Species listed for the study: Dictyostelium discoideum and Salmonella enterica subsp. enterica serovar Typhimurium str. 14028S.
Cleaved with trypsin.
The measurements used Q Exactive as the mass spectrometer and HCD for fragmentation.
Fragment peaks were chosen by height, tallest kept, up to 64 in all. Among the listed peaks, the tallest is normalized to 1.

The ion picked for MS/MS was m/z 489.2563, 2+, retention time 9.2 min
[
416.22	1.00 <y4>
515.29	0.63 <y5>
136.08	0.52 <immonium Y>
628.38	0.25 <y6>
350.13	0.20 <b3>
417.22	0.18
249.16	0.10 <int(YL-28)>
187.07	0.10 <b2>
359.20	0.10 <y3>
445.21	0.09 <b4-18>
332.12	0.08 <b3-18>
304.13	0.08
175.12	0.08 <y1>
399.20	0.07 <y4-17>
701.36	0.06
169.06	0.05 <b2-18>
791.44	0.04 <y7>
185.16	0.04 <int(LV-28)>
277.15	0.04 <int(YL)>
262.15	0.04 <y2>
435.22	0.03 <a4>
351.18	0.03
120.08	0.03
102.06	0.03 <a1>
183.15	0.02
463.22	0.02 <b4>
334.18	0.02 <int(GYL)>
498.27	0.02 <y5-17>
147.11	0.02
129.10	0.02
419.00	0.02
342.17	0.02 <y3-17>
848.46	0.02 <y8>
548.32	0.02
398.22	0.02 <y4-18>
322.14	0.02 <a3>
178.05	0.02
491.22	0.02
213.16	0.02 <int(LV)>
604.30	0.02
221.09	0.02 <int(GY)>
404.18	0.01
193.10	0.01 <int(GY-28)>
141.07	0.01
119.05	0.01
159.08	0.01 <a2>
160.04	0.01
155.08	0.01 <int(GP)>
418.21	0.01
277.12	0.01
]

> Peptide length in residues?
9 amino acid residues.

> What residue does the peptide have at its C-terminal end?
R, arginine.

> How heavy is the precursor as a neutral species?
Taking the proton mass 1.00728 off the m/z and then multiplying by 2 gives 976.498 Da.

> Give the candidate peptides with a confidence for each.
EGYLVGPSR 99%

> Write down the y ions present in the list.
y1, y2, y3, y4, y5, y6, y7 and y8.

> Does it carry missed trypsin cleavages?
No site was missed.